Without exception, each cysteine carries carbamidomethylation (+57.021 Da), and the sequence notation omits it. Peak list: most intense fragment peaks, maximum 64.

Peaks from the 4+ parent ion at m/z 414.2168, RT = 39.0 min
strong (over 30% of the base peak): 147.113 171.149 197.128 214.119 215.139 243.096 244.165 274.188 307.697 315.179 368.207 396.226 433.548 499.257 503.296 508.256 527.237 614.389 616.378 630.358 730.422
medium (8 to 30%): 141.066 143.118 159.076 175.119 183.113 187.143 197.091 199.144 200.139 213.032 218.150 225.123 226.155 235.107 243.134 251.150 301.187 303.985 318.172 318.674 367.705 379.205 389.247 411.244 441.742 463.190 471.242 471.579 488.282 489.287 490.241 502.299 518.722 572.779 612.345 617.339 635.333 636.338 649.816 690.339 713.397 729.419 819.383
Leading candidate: LELHQLTEEEREK [0.90]
Formula: C70H116N20O26
Calculated monoisotopic mass: 1652.8370 Da
Share of listed intensity explained: 17%
Bond coverage: 5 of 12
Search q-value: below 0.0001
Protein match: Nesprin-2 (SYNE2, F1MF78)
Position in protein: 1675-1687
Taxon: Bos taurus
Precursor neutral mass: 1652.838 Da
Residues the ladder does not order: L1-E2, H4-T7, E9-E12
Interpreted peaks:
m/z 147.113: y1
m/z 690.339: y5
m/z 819.383: y6
m/z 649.816: y10 2+
m/z 433.548: y10 3+
m/z 471.242: y11 3+
m/z 243.134: b2
m/z 508.256: y8-H2O 2+
m/z 572.779: y9-NH3 2+
m/z 225.123: b2-H2O
m/z 215.139: a2
m/z 471.579: y11 3+ iso1

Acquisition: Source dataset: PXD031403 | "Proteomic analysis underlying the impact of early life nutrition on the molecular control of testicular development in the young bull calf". The sample under study is from Bos taurus. Recorded for this sample: material: testes parenchyma. Peptides were generated by digestion with trypsin. Spectra from Q Exactive, fragmentation method HCD.